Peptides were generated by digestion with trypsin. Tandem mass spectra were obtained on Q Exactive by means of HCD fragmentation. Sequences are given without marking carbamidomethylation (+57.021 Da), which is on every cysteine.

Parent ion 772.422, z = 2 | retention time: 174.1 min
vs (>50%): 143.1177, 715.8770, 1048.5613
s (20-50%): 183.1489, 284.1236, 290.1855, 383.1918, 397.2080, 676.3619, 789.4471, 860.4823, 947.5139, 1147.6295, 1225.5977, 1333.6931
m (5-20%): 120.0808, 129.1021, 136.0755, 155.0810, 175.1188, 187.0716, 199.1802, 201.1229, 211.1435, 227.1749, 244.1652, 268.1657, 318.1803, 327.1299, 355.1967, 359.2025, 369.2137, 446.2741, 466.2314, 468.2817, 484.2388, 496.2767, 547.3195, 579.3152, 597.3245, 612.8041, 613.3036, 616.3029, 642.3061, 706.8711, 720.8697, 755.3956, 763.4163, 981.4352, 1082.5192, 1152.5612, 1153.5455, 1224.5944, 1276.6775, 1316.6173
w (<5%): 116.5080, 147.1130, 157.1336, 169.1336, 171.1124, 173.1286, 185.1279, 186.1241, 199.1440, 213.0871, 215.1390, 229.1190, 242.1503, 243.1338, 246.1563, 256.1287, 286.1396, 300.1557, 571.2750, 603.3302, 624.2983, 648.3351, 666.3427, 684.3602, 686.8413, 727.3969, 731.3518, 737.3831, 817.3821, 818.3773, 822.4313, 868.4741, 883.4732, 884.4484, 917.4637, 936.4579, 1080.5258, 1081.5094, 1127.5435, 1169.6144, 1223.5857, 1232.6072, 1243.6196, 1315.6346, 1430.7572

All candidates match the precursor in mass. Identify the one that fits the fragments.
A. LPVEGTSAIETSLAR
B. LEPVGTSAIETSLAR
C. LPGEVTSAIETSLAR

Candidate C, LPGEVTSAIETSLAR. How many b and y ions does each candidate match? 18 for A, 17 for B and 22 for C.

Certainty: 0.99
What each peak is: 715.88 = y14^2, 1048.56 = y10, 947.51 = y9, 1333.69 = y13, 284.12 = int. PGE, 1147.63 = y11, 383.19 = int. PGEV, 397.21 = b4, 789.45 = y7, 676.36 = y6, 860.48 = y8, 183.15 = a2, 468.28 = a5, 496.28 = b5, 211.14 = b2, 547.32 = y5, 175.12 = y1, 155.08 = int. PG, 763.42 = precursor-H2O^2, 369.21 = a4, 706.87 = y14-H2O^2, 755.40 = b8, 484.24 = int. PGEVT, 1276.68 = y12, 268.17 = b3, 201.12 = int. VT, 187.07 = int. GE, 446.27 = y4, 597.32 = b6, 579.32 = b6-H2O, 1430.76 = y14, 173.13 = int. VT-CO, 571.28 = int. PGEVTS, 286.14 = int. GEV, 243.13 = int. IE, 215.14 = int. IE-CO, 737.38 = b8-H2O, 229.12 = int. EV, 246.16 = y2, 666.34 = b7-H2O, 157.13 = int. AI-CO, 868.47 = b9, 185.13 = int. AI, 727.40 = a8, 684.36 = b7